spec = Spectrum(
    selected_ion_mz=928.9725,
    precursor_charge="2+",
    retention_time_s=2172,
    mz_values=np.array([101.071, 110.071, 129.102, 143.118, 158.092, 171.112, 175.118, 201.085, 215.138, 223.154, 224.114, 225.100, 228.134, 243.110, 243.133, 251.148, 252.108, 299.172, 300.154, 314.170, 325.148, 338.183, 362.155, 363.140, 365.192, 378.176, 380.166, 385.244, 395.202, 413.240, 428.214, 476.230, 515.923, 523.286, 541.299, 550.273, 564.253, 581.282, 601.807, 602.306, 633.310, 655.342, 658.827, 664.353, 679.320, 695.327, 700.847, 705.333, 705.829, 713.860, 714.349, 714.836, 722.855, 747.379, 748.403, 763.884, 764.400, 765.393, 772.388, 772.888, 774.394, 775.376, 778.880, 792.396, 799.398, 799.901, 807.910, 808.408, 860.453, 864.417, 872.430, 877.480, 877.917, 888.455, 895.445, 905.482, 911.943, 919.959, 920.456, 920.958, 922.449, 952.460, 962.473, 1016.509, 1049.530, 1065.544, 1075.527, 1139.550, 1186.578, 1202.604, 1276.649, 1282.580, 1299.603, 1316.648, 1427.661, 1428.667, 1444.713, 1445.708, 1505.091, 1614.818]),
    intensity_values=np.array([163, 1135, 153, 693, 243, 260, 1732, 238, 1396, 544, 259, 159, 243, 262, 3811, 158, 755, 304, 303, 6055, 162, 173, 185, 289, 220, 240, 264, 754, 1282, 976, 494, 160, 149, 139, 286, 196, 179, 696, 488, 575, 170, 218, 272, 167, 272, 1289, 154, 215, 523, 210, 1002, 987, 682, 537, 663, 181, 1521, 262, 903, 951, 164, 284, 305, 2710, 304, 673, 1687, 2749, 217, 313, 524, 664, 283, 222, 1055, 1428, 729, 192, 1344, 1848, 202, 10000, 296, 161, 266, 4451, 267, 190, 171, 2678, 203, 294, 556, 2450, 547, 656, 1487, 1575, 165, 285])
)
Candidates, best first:
1. IEAVQNHIGSLNWGYR (0.99)
PTMs: none; Chemical formula: C83H125N25O24; Error: -1.3 ppm; Intensity explained: 85%; Protein: Thioredoxin reductase 1, cytoplasmic (TXNRD1, Q16881); Measured neutral mass: 1855.930 Da; Order not fixed by the main ion series: none
Assigned peaks: 101.07 immonium Q, 110.07 immonium H, 143.12 int(AV-CO), 158.09 y1-NH3, 171.11 int(AV), 175.12 y1, 201.09 int(EA), 215.14 a2, 223.15 int(HI-CO), 224.11 int(NH-CO), 228.13 int(VQ), 243.11 int(QN), 243.13 b2, 251.15 int(HI), 252.11 int(NH), 299.17 int(AVQ), 300.15 int(EAV), 314.17 b3, 338.18 y2, 365.19 int(NHI), 378.18 y3-NH3, 380.17 int(QNH), 385.24 a4, 395.20 y3, 413.24 b4, 428.21 int(EAVQ), 523.29 b5-H2O, 541.30 b5, 564.25 y4-NH3, 581.28 y4, 601.81 y10^2, 602.31 y10^2+i, 655.34 b6, 658.83 y11^2, 695.33 y5, 714.35 y12-NH3^2, 722.86 y12^2, 763.88 y13-NH3^2, 764.40 a7, 772.39 y13^2, 772.89 y13^2+i, 774.39 b7-H2O, 775.38 b7-NH3, 792.40 b7, 799.40 y14-NH3^2, 807.91 y14^2, 808.41 y6, 872.43 y15^2, 888.46 b8-NH3, 895.45 y7, 905.48 b8, 919.96 parent-H2O^2, 920.46 parent-NH3^2, 920.96 parent-NH3^2+i, 952.46 y8, 1049.53 b10, 1065.54 y9, 1202.60 y10, 1276.65 b12, 1316.65 y11, 1444.71 y12, 1445.71 b13-NH3, 1614.82 y14

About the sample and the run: Material from Homo sapiens was analysed. Sample conditions: run type: fraction series; strain: MHCC97H; material: cells; health: hepatocellular carcinoma; method: Q Exactive, data-dependent LC-MS/MS. Ions fragmented via HCD.